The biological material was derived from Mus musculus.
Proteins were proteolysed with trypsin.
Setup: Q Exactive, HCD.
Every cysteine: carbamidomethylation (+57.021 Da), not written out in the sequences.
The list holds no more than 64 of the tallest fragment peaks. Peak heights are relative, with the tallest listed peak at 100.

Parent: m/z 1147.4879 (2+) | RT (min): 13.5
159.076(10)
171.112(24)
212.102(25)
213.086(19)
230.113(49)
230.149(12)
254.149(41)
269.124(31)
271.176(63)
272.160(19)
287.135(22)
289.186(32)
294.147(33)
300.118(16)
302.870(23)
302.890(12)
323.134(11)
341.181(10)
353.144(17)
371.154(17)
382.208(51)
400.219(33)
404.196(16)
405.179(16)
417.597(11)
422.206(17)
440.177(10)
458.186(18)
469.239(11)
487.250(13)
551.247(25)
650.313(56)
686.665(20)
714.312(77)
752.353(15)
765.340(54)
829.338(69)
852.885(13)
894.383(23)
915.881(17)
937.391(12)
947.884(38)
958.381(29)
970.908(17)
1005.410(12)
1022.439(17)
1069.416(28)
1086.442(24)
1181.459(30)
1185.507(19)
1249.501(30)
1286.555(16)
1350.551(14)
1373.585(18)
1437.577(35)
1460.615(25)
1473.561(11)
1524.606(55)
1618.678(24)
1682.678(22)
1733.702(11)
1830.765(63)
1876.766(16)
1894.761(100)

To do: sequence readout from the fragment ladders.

Precursor: m/z 1147.4879; charge: 2+; neutral mass: 2292.961 Da.

y ions in order from the C-terminus, measured from water plus a proton (19.018):
y2 294.147: +275.129 = possibly F + Q, or K + M(+15.99)
y3 422.206: +128.059 = Q
y4 551.247: +129.041 = E
y5 714.312: +163.065 = Y
y6 829.338: +115.026 = maybe D
y7 958.381: +129.043 = E
y8 1086.442: +128.061 = Q
y9 1249.501: +163.059 = Y
y10 1350.551: +101.050 = T
y11 1437.577: +87.026 = S
y12 1524.606: +87.029 = S
y14 1682.678: +158.072 = possibly A + S, or G + T
y16 1894.761: +212.083 = possibly D + P
From the final y ion to the full peptide (MH+): 399.21 = a gap (residues unknown)

b ions, from the N-terminus, starting at a proton (1.007):
b2 171.112: +170.105 = possibly A + V, or G + L/I
b3 272.160: +101.048 = T
b4 400.219: +128.059 = Q

These steps get as far as [170.105 Da]TQ[212.083 Da][158.072 Da]SSTYQE[115.026 Da]YEQ[275.129 Da], leaving the gaps open.

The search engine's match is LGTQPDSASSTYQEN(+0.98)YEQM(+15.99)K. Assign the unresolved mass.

LG weighs 170.106, for the gap of 170.105.
PD weighs 212.080, for the gap of 212.083.
SA weighs 158.069, for the gap of 158.072.
N(+0.98) weighs 115.027, for the gap of 115.026.
M(+15.99)K weighs 275.130, for the gap of 275.129.
Total: 2292.969 Da calculated, 2292.961 Da from the precursor.

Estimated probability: 0.99
Fragment annotation: 294.147 [y(2) +M(+15.99)K], 422.206 [y(3) +Q], 551.247 [y(4) +E], 714.312 [y(5) +Y], 829.338 [y(6) +N(+0.98)], 958.381 [y(7) +E], 1086.442 [y(8) +Q], 1249.501 [y(9) +Y], 1350.551 [y(10) +T], 1437.577 [y(11) +S], 1524.606 [y(12) +S], 1682.678 [y(14) +SA], 1894.761 [y(16) +PD], 947.884 [y(16)(2+)], 171.112 [b(2) +LG], 272.160 [b(3) +T], 400.219 [b(4) +Q], 230.149 [y(2)-CH4SO], 404.196 [y(3)-H2O], 405.179 [y(3)-NH3], 487.250 [y(4)-CH4SO], 650.313 [y(5)-CH4SO], 765.340 [y(6)-CH4SO], 894.383 [y(7)-CH4SO], 1022.439 [y(8)-CH4SO], 1069.416 [y(8)-NH3], 1185.507 [y(9)-CH4SO], 1286.555 [y(10)-CH4SO], 1373.585 [y(11)-CH4SO], 1460.615 [y(12)-CH4SO], 1618.678 [y(14)-CH4SO], 1733.702 [y(15)-CH4SO], 1830.765 [y(16)-CH4SO], 915.881 [y(16)-CH4SO(2+)], 254.149 [b(3)-H2O], 382.208 [b(4)-H2O], 752.353 [b(8)-H2O], 159.076 [int(GT)], 212.102 [int(TQ-H2O)], 213.086 [int(PD)], 230.113 [int(TQ)], 269.124 [int(GTQ-H2O)], 287.135 [int(GTQ)], 300.118 [int(PDS)], 371.154 [int(PDSA)], 458.186 [int(PDSAS)]